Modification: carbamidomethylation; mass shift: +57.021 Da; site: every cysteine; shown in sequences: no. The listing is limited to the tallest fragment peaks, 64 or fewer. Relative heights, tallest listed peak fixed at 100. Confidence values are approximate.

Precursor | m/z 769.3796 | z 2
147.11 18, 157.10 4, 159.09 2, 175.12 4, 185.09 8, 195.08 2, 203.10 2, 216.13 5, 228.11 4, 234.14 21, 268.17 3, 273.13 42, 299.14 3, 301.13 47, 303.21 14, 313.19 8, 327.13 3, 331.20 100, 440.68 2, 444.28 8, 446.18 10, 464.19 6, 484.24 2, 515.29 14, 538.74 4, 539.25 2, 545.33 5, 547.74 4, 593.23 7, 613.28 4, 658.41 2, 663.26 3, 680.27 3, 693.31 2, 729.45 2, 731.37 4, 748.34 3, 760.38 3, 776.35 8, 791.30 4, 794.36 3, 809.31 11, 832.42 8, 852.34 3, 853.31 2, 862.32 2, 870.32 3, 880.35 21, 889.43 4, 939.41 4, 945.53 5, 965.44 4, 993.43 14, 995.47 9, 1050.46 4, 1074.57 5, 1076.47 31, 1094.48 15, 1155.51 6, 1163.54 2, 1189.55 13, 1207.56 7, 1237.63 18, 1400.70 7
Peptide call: HYYESEALTIPSK
Confidence: almost certain, 99%
PTMs: none
Elemental formula: C70H104N16O23
Theoretical neutral mass: 1536.7460 Da
Intensity explained: 78%
Order not fixed by the main ion series: none
Explained peaks: 331.20 y3, 301.13 b2, 273.13 a2, 1076.47 b9-18, 880.35 b7, 234.14 y2, 147.11 y1, 1237.63 y11, 1094.48 b9, 993.43 b8, 1189.55 b10-18, 809.31 b6, 446.18 b3-18, 185.09 PS internal, 444.28 y4, 313.19 y3-18, 1207.56 b10, 593.23 b4, 1400.70 y12, 464.19 b3, 1074.57 y10, 216.13 y2-18, 945.53 y9, 545.33 y5, 965.44 a8, 538.74 b9-18^2+, 547.74 b9^2+, 157.10 PS-28 internal, 791.30 b6-18, 760.38 parent-18^2+, 680.27 b5, 658.41 y6, 729.45 y7, 440.68 b7^2+
Probable co-eluting peptide: NPDNDEQGPWCYTTDPDKR, charge 3, m/z 769.99; its peaks: 175.12 y1, 303.21 y2, 327.13 b3, 515.29 y4, 731.37 y6, 832.42 y7, 870.32 b8, 995.47 y8, 1155.51 y9

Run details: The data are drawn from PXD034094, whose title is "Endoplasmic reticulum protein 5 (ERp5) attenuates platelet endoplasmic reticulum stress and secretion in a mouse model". Species: Mus musculus. The proteins were cleaved with trypsin. Instrument used: Q Exactive HF. Fragmentation used: HCD.